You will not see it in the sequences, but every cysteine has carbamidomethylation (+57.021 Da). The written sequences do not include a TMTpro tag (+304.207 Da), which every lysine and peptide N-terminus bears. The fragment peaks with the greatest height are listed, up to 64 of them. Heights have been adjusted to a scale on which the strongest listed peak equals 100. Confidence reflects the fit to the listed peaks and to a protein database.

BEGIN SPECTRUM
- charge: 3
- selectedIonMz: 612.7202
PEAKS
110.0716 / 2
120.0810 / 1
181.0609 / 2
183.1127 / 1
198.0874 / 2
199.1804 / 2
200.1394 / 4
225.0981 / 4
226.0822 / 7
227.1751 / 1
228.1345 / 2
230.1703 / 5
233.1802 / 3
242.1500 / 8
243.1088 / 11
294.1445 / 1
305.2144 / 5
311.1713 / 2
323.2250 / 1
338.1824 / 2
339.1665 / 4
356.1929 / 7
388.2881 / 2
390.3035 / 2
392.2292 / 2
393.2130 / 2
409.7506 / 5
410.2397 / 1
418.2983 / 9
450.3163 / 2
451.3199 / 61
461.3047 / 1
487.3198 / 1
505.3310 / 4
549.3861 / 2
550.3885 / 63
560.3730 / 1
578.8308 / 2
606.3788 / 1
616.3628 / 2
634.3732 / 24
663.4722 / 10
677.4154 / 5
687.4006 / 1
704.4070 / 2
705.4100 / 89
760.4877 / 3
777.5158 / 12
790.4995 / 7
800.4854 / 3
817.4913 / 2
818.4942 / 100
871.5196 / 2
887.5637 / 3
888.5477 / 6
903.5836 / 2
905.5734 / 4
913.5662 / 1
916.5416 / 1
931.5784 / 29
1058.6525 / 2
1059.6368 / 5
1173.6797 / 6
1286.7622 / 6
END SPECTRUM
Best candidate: LSEALIQNLVK
Probability: 0.99
Formula: C71[13C]14H148N16[15N]4O23; Error: +0.6 ppm; Share of listed intensity explained: 88%; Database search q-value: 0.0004; From protein: Protein diaphanous homolog 2 isoform X1 (DIAPH2, A0A9F5IHQ5); Protein positions: 639-649
Ions assigned: 199.1804: internal LI-CO, 200.1394: internal NL-CO, 227.1751: internal LI, 228.1345: internal NL, 242.1500: internal IQ, 243.1088: internal QN, 305.2144: whole tag, 356.1929: internal IQN, 390.3035: a_1, 418.2983: b_1, 451.3199: y_1, 487.3198: b_2-H2O, 505.3310: b_2, 550.3885: y_2, 606.3788: a_3, 616.3628: b_3-H2O, 634.3732: b_3, 663.4722: y_3, 677.4154: a_4, 687.4006: b_4-H2O, 705.4100: b_4, 760.4877: y_4-NH3, 777.5158: y_4, 790.4995: a_5, 800.4854: b_5-H2O, 818.4942: b_5, 888.5477: y_5-NH3, 903.5836: a_6, 905.5734: y_5, 913.5662: b_6-H2O, 931.5784: b_6, 1059.6368: b_7, 1173.6797: b_8, 1286.7622: b_9

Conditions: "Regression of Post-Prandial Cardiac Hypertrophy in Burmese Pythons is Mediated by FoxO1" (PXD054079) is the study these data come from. Species: Python bivittatus. The proteins underwent trypsin digestion. Measurements were performed with Q Exactive HF-X as the instrument. Multiply charged fragments may be listed at their singly charged m/z, since the data were charge-deconvoluted.